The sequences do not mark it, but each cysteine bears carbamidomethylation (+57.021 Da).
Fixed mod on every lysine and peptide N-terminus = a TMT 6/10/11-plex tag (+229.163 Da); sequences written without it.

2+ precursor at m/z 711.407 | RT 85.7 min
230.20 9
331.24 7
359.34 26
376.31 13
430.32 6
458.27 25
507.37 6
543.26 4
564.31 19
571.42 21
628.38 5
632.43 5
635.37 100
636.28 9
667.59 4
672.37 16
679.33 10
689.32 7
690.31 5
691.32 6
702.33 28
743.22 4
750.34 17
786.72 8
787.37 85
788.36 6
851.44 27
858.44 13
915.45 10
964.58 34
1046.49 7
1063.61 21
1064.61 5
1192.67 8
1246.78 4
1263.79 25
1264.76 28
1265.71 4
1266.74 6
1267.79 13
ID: Q(deam)VLTDAGMK [high, 99%]
Modified residues: deamidation on Q1 | Calculated mass: 1420.8001 Da | Share of listed intensity explained: 77% | Backbone bonds with an ion: 8 of 8 | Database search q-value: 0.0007 | Protein match: Luminal-binding protein 4 (PAPYR_3039, A0ABQ8UTB7) | Organism: Paratrimastix pyriformis
Fragment matches: 376.31 y(1), 507.37 y(2), 564.31 y(3), 635.37 y(4), 750.34 y(5), 851.44 y(6), 964.58 y(7), 1063.61 y(8), 458.27 b(2), 571.42 b(3), 672.37 b(4), 787.37 b(5), 858.44 b(6), 915.45 b(7), 1046.49 b(8), 331.24 a(1), 430.32 a(2), 543.26 a(3), 359.34 b(1) or y(1)-NH3, 702.33 precursor-H2O²⁺, 636.28 y(4) isotope, 788.36 b(5) isotope, 1064.61 y(8) isotope

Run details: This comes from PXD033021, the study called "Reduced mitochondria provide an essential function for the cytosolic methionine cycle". The biological material was derived from Paratrimastix pyriformis. Conditions of this sample: material: cells; tmt channels: differential centrifugation subcellular fractions (LOPIT). enzyme=trypsin. Fragmentation: CID; instrument: Orbitrap Fusion. The fragment scans are low resolution (about ±0.5 m/z).